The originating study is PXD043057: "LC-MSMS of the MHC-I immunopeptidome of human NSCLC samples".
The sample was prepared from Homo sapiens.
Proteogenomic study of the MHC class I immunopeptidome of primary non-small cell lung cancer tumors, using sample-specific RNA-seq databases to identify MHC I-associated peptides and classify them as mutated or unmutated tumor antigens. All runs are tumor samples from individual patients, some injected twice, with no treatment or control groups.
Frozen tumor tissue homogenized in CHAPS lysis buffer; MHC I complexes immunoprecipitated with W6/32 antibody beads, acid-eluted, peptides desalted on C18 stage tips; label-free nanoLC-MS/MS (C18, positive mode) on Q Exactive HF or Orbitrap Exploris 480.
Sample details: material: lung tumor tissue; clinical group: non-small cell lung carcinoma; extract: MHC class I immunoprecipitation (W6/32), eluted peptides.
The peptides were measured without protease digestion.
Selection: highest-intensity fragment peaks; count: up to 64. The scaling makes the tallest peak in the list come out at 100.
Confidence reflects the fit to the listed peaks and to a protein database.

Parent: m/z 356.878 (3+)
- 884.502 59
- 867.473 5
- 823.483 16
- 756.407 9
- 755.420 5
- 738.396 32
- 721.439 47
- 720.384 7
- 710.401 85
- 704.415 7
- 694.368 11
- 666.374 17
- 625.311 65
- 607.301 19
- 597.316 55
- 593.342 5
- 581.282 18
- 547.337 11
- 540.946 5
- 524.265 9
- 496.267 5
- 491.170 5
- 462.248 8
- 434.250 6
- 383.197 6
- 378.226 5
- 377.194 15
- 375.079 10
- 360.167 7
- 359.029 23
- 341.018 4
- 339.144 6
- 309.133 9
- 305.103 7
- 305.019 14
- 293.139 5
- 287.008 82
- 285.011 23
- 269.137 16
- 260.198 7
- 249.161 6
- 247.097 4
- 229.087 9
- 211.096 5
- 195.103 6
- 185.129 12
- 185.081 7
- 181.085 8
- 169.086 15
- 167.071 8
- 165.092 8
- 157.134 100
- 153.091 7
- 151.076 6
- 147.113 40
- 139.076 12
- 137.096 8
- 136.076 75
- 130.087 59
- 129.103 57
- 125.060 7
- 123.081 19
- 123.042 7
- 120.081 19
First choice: ALYGRFTIK
Reliability: 0.98
Modified residues: none | Molecular formula: C51H81N13O12 | Intensity explained: 41% | Bonds covered: 4 of 8 | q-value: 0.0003 | Observed mass: 1067.612 Da | Order taken from the database: A1-L2, G4-T7
Labelled peaks:
- 884.502 59 (y7)
- 867.473 5 (y7-NH3)
- 823.483 16 (?)
- 756.407 9 (?)
- 755.420 5 (?)
- 738.396 32 (?)
- 721.439 47 (y6)
- 720.384 7 (?)
- 710.401 85 (?)
- 704.415 7 (y6-NH3)
- 694.368 11 (?)
- 666.374 17 (?)
- 625.311 65 (?)
- 607.301 19 (?)
- 597.316 55 (?)
- 593.342 5 (?)
- 581.282 18 (?)
- 547.337 11 (?)
- 540.946 5 (?)
- 524.265 9 (internal YGRF)
- 496.267 5 (?)
- 491.170 5 (?)
- 462.248 8 (internal GRFT)
- 434.250 6 (?)
- 383.197 6 (?)
- 378.226 5 (?)
- 377.194 15 (internal YGR)
- 375.079 10 (?)
- 360.167 7 (?)
- 359.029 23 (?)
- 341.018 4 (?)
- 339.144 6 (?)
- 309.133 9 (?)
- 305.103 7 (?)
- 305.019 14 (?)
- 293.139 5 (?)
- 287.008 82 (?)
- 285.011 23 (?)
- 269.137 16 (?)
- 260.198 7 (y2)
- 249.161 6 (?)
- 247.097 4 (?)
- 229.087 9 (?)
- 211.096 5 (?)
- 195.103 6 (?)
- 185.129 12 (b2)
- 185.081 7 (?)
- 181.085 8 (?)
- 169.086 15 (?)
- 167.071 8 (?)
- 165.092 8 (?)
- 157.134 100 (a2)
- 153.091 7 (?)
- 151.076 6 (?)
- 147.113 40 (y1)
- 139.076 12 (?)
- 137.096 8 (?)
- 136.076 75 (imm Y)
- 130.087 59 (y1-NH3)
- 129.103 57 (y1-H2O)
- 125.060 7 (?)
- 123.081 19 (?)
- 123.042 7 (?)
- 120.081 19 (imm F)